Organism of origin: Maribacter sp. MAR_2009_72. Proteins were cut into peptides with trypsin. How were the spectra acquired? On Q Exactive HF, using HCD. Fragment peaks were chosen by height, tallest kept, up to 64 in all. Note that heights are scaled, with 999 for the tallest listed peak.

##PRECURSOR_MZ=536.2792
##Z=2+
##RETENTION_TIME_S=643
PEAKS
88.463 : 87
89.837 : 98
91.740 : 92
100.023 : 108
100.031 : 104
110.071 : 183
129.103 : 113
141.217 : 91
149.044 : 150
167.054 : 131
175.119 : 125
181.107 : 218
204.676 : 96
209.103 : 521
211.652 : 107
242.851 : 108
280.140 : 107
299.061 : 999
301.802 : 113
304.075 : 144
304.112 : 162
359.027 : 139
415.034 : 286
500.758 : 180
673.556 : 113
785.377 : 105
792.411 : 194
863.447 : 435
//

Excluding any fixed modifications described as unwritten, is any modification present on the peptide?
No, none to report.

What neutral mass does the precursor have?
Evaluating 2 × (m/z − 1.00728) gives 1070.544 Da.

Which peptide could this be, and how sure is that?
AHAMNKPFR
Confidence: 98%
Also possible: n/a

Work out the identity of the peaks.
110.07 is imm H, 175.12 is y(1), 181.11 is a(2), 209.10 is b(2), 280.14 is b(3), 500.76 is y(8) 2+, 792.41 is y(6), 863.45 is y(7)